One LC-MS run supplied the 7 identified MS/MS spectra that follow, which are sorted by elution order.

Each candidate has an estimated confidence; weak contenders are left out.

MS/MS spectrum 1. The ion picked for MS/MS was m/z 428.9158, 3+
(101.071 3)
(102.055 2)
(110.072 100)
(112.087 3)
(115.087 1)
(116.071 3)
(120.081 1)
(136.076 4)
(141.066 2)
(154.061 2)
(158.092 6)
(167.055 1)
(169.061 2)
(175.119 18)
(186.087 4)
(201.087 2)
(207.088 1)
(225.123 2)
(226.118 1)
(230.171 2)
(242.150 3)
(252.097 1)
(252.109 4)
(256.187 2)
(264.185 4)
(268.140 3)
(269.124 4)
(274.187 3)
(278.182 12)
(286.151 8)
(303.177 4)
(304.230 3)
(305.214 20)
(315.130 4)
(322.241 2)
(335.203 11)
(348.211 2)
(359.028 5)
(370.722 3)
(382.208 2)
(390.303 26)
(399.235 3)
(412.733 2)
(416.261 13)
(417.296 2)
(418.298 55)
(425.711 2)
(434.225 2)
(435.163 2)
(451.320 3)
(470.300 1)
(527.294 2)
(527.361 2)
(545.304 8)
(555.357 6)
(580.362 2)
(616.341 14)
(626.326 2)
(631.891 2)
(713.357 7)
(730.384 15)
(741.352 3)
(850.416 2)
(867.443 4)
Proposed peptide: [TMTpro]-IHNAELQR
Estimated confidence: high
Other candidates: nothing close
Organism: Homo sapiens
Precursor neutral mass: 1283.726 Da
Assignments: 110.072 (imm H) | 418.298 (b1) | 390.303 (a1) | 305.214 (tag ion) | 175.119 (y1) | 730.384 (y6) | 616.341 (y5) | 416.261 (y3) | 278.182 (b2 2+) | 335.203 (b3 2+) | 545.304 (y4) | 286.151 (y2-NH3) | 713.357 (y6-NH3) | 555.357 (b2) | 158.092 (y1-NH3) | 303.177 (y2) | 186.087 (int. NA) | 867.443 (y7) | 252.109 (int. HN) | 315.130 (int. NAE) | 242.150 (int. LQ) | 399.235 (y3-NH3) | 370.722 (b4 2+) | 101.071 (imm Q) | 112.087 (imm R-NH3) | 425.711 (y7-NH3 2+) | 527.294 (y4-H2O) | 102.055 (imm E) | 201.087 (int. AE) | 527.361 (a2) | 850.416 (y7-NH3) | 434.225 (y7 2+)

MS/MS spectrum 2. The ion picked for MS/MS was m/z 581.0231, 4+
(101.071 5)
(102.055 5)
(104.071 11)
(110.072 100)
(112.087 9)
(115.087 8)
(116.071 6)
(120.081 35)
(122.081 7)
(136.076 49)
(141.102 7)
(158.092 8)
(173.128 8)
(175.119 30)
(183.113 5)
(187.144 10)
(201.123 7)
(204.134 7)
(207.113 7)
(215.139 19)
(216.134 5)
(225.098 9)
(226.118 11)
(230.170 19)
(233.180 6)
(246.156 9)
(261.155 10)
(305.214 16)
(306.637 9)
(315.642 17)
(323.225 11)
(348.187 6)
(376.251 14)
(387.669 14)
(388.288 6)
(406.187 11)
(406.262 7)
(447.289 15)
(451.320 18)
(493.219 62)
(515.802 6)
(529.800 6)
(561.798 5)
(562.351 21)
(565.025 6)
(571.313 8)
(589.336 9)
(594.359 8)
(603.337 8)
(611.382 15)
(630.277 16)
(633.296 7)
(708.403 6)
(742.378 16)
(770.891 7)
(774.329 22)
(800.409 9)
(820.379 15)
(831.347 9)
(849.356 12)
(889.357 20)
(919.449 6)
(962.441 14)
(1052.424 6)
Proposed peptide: [TMTpro]-TTM[Oxidation]RPQSFYDGSHSC[Carbamidomethyl]AR
Estimated confidence: high
Other candidates: nothing close
Organism: Homo sapiens
Precursor neutral mass: 2320.063 Da
Assignments: 110.072 (imm H) | 493.219 (y4) | 136.076 (imm Y) | 120.081 (imm F) | 175.119 (y1) | 774.329 (y7) | 889.357 (y8) | 315.642 (y5 2+) | 305.214 (tag ion) | 630.277 (y5) | 387.669 (y7 2+) | 406.187 (y3) | 226.118 (int. PQ) | 246.156 (y2) | 225.098 (int. SH) | 112.087 (imm R-NH3) | 306.637 (y5-H2O 2+) | 158.092 (y1-NH3) | 406.262 (b1) | 1052.424 (y9) | 565.025 (p-CH4SO 4+) | 101.071 (imm Q) | 561.798 (b7 2+)

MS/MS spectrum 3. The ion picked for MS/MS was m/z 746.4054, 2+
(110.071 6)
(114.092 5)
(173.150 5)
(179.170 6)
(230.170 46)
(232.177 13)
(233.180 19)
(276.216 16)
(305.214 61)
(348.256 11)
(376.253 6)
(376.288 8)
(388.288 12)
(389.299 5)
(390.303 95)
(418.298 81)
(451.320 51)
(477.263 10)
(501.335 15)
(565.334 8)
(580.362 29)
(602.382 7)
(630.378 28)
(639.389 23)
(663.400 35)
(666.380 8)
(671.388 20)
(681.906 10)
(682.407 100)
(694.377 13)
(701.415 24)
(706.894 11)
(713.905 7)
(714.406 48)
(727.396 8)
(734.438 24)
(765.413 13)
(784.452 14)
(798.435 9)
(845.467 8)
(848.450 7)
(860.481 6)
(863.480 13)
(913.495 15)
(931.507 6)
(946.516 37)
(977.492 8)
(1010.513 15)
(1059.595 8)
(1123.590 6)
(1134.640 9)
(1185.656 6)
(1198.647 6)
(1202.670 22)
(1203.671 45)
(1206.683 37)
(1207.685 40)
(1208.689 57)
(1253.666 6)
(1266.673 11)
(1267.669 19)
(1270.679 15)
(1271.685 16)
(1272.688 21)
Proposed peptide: [TMTpro]-IM[Oxidation]EAM[Oxidation]EK[TMTpro]
Estimated confidence: high
Other candidates: nothing close
Organism: Homo sapiens
Precursor neutral mass: 1490.796 Da
Assignments: 390.303 (a1) | 418.298 (b1) | 305.214 (tag ion) | 451.320 (y1) | 714.406 (p-CH4SO 2+) | 663.400 (y3-CH4SO) | 580.362 (y2) | 630.378 (b3-CH4SO) | 701.415 (b4-CH4SO) | 734.438 (y4-CH4SO) | 501.335 (b2-CH4SO) | 1010.513 (y6-CH4SO) | 765.413 (b4) | 863.480 (y5-CH4SO) | 694.377 (b3) | 798.435 (y4) | 565.334 (b2) | 977.492 (b6-CH4SO) | 666.380 (a3) | 727.396 (y3) | 848.450 (b5-CH4SO)

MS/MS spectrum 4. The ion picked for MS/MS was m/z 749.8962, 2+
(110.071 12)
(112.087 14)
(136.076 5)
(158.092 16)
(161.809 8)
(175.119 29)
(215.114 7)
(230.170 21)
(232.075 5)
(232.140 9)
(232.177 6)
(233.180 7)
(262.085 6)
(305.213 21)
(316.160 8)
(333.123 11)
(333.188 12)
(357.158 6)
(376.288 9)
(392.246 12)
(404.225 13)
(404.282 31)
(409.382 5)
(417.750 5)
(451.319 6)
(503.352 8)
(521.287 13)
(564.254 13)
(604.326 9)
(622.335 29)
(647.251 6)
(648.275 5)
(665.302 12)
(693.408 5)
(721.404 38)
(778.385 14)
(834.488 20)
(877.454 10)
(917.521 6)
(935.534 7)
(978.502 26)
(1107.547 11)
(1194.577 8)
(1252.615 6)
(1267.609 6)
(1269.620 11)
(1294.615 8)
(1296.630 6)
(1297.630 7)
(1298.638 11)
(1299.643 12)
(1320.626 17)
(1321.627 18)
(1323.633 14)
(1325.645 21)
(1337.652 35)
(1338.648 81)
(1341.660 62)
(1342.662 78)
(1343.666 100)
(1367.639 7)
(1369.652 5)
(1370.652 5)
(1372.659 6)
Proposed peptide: [TMTpro]-SETVLTC[Carbamidomethyl]ATGR
Estimated confidence: high
Other candidates: nothing close
Organism: Homo sapiens
Precursor neutral mass: 1497.778 Da
Assignments: 721.404 (b4) | 175.119 (y1) | 622.335 (b3) | 978.502 (y9) | 305.213 (tag ion) | 834.488 (b5) | 158.092 (y1-NH3) | 112.087 (imm R-NH3) | 778.385 (y7) | 404.225 (y4) | 564.254 (y5) | 521.287 (b2) | 392.246 (b1) | 333.188 (y3) | 665.302 (y6) | 333.123 (int. TC[Carbamidomethyl]A) | 1107.547 (y10) | 877.454 (y8) | 232.140 (y2) | 604.326 (b3-H2O) | 316.160 (y3-NH3) | 935.534 (b6) | 215.114 (y2-NH3) | 917.521 (b6-H2O) | 648.275 (y6-NH3) | 693.408 (a4)

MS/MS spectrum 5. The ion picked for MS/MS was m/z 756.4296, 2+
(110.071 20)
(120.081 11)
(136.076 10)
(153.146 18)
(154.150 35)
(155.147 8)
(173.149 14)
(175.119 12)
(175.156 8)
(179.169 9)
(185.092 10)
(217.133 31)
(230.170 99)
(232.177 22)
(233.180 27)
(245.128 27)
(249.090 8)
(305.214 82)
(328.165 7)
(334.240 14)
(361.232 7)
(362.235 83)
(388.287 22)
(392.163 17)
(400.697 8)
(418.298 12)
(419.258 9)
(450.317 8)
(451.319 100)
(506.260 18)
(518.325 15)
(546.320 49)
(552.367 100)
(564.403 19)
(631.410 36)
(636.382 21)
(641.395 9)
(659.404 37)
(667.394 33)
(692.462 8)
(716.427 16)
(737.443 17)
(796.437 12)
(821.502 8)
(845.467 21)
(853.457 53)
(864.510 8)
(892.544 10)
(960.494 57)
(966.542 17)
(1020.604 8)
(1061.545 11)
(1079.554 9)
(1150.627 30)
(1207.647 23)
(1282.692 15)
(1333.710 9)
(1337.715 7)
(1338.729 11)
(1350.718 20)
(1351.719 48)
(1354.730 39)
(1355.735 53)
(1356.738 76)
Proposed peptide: [TMTpro]-GPSLGEDTK[TMTpro]
Estimated confidence: high
Other candidates: nothing close
Organism: Homo sapiens
Precursor neutral mass: 1510.845 Da
Assignments: 451.319 (y1) | 552.367 (y2) | 362.235 (b1) | 305.214 (tag ion) | 960.494 (b7) | 853.457 (y5) | 546.320 (b3) | 659.404 (b4) | 631.410 (a4) | 667.394 (y3) | 1150.627 (y8) | 845.467 (b6) | 966.542 (y6) | 716.427 (b5) | 518.325 (a3) | 334.240 (a1) | 796.437 (y4) | 1061.545 (b8) | 641.395 (b4-H2O)

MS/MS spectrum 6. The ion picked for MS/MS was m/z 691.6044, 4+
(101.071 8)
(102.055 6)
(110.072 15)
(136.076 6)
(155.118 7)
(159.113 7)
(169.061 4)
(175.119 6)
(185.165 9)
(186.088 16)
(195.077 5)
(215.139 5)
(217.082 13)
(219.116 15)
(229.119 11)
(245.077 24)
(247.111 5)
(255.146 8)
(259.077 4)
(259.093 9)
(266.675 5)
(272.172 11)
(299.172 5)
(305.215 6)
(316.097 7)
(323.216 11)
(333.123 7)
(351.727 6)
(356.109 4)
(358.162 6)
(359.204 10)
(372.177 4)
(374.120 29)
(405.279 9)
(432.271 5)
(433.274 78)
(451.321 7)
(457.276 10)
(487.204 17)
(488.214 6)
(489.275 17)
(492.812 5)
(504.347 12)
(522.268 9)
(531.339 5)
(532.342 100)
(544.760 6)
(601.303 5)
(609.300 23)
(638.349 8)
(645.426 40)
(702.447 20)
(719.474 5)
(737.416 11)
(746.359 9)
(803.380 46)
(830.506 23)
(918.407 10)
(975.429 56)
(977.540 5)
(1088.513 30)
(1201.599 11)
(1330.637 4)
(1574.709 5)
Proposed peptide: [TMTpro]-QVLGQM[Oxidation]VIDEELLGDGHSYSPR
Estimated confidence: high
Other candidates: nothing close
Organism: Homo sapiens
Precursor neutral mass: 2762.388 Da
Assignments: 532.342 (b2) | 433.274 (b1) | 975.429 (y9) | 803.380 (y7) | 645.426 (b3) | 1088.513 (y10) | 374.120 (int. DEE) | 245.077 (int. DE) | 830.506 (b5) | 609.300 (y5) | 702.447 (b4) | 487.204 (int. IDEE) | 186.088 (int. GQ) | 219.116 (int. M[Oxidation]V-CO) | 110.072 (imm H) | 217.082 (int. DE-CO) | 504.347 (a2) | 229.119 (int. ID) | 1201.599 (y11) | 272.172 (y2) | 359.204 (y3) | 918.407 (y8) | 522.268 (y4) | 746.359 (y6) | 405.279 (a1) | 259.093 (int. EE) | 255.146 (y2-NH3) | 101.071 (imm Q) | 333.123 (int. GQM[Oxidation]) | 358.162 (int. IDE) | 175.119 (y1) | 488.214 (y9 2+) | 102.055 (imm E) | 305.215 (tag ion) | 136.076 (imm Y) | 544.760 (y10 2+) | 299.172 (int. LGQ) | 247.111 (int. M[Oxidation]V) | 977.540 (b6) | 601.303 (y11 2+) | 1574.709 (y14) | 372.177 (int. EEL) | 1330.637 (y12) | 356.109 (int. DEE-H2O)

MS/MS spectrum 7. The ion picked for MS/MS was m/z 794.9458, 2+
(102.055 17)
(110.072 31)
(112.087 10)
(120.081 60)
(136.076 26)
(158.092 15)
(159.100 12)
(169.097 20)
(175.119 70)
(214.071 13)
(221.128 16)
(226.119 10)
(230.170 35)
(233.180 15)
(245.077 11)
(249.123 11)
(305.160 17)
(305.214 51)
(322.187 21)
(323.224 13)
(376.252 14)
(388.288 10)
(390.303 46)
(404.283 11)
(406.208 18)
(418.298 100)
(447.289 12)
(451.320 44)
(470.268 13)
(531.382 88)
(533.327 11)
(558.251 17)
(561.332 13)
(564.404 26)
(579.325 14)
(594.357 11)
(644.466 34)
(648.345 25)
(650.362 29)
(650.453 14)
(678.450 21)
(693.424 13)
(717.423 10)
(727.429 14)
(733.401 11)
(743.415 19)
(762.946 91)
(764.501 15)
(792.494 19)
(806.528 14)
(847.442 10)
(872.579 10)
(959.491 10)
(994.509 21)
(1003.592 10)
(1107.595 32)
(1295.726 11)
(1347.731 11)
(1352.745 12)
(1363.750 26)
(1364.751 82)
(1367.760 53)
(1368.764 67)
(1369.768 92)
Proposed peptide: [TMTpro]-LLFNM[Oxidation]AGVTFR
Estimated confidence: high
Other candidates: nothing close
Organism: Homo sapiens
Precursor neutral mass: 1587.877 Da
Assignments: 418.298 (b1) | 762.946 (p-CH4SO 2+) | 531.382 (b2) | 175.119 (y1) | 120.081 (imm F) | 305.214 (tag ion) | 390.303 (a1) | 1107.595 (y10-CH4SO) | 650.362 (y6) | 322.187 (y2) | 994.509 (y9-CH4SO) | 678.450 (b3) | 792.494 (b4) | 406.208 (y3-NH3) | 305.160 (y2-NH3) | 158.092 (y1-NH3) | 764.501 (a4) | 650.453 (a3) | 579.325 (y5) | 733.401 (y7-CH4SO) | 1003.592 (b7-CH4SO) | 112.087 (imm R-NH3) | 847.442 (y8-CH4SO)

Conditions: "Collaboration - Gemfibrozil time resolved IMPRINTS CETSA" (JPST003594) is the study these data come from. The sample under study is from Homo sapiens. Time-resolved IMPRINTS-CETSA (thermal shift proteomics) study of PC3 prostate cancer cells treated with 1 mM gemfibrozil, to find proteins whose thermal stability changes over time after treatment. DMSO control and four treatment times (30 min, 2 h, 6 h, 12 h) in three biological replicates were TMT16-multiplexed per heating temperature and fractionated before LC-MS. Recorded for this sample: strain: PC3; fraction: 7. Proteolysis: trypsin. Fragmentation was carried out by HCD, with Q Exactive as the instrument.